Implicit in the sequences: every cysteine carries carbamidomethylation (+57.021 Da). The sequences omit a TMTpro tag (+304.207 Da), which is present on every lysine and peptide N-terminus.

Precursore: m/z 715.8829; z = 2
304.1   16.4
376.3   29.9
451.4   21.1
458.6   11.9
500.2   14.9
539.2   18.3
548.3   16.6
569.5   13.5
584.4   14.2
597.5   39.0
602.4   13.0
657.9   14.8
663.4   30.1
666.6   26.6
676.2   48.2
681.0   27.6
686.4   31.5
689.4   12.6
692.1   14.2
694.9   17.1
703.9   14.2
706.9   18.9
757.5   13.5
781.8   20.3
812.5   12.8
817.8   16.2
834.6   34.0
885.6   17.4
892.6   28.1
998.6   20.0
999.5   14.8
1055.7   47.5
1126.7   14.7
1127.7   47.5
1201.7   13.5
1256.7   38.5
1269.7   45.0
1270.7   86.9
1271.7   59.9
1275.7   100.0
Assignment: AYFAQLEER, very strong
PTMs: only the fixed ones
Formula: C59[13C]7H100N14[15N]2O19
Matched intensity: 31%
Observed mass: 1429.751 Da
Order not shown by the fragments: none
Matched peaks: 304.1 y2 | 376.3 b1 | 539.2 b2 | 686.4 b3 | 706.9 precursor-H2O++ | 757.5 b4 | 885.6 b5 | 892.6 y7 | 998.6 b6 | 999.5 b6 isotope | 1055.7 y8 | 1127.7 b7 | 1256.7 b8

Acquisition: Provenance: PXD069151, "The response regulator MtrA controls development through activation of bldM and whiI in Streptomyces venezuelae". Biological source: Streptomyces venezuelae. Conditions of this sample: strain: NRRL B-65442; material: mycelium from agar colonies; time: 5 days; mixed channels: wild type and mtrA deletion, each on MYM agar and R2YE agar; genome: NZ_CP018074.1. The digest was prepared with trypsin. MS instrument: Orbitrap Eclipse | fragmentation: CID. The fragment scans are low resolution (about ±0.5 m/z).